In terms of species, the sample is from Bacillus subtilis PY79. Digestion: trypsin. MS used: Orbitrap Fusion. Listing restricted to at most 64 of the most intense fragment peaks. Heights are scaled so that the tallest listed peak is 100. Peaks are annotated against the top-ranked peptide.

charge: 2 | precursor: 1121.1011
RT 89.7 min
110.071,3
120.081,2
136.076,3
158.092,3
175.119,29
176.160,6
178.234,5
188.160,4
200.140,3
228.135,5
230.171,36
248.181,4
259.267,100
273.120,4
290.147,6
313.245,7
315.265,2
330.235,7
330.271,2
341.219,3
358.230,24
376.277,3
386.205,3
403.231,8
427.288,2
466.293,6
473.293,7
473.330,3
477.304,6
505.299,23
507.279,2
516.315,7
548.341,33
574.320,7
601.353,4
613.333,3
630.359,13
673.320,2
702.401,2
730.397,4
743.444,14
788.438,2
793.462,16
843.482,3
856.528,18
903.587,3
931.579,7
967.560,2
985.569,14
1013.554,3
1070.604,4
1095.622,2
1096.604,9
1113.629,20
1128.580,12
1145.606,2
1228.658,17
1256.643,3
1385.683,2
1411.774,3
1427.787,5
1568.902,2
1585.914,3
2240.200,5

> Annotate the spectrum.
imm F 120.081; y(1)-NH3 158.092; y(1) 175.119; int. LN-CO 200.140; int. LN 228.135; whole tag 230.171; y(2)-NH3 273.120; y(2) 290.147; a(1) 330.235; int. LLN 341.219; b(1) 358.230; y(3)-NH3 386.205; y(3) 403.231; int. K[+229.1629]D 473.293; a(2) 477.304; b(2) 505.299; y(4) 516.315; int. K[+229.1629]DQ 601.353; y(5)-NH3 613.333; y(5) 630.359; int. K[+229.1629]DQE 730.397; y(6) 743.444; y(11)²⁺ 793.462; y(7) 856.528; y(8)-H2O 967.560; y(8) 985.569; b(4) 1013.554; y(9)-H2O 1095.622; y(9)-NH3 1096.604; y(9) 1113.629; b(5) 1128.580; y(10) 1228.658; b(6) 1256.643; b(7) 1385.683; y(11)-NH3 1568.902; y(11) 1585.914

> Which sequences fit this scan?
[+229.1629]-QFC[+47.9847]K[+229.1629]DQELLNILDR
P(correct): 0.90

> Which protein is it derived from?
Spore coat protein F-like protein YhcQ (yhcQ, P54601), residues 51 to 64.

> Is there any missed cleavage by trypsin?
1 (after K4).

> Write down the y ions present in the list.
y1, y2, y3, y4, y5, y6, y7, y8, y9, y10 and y11.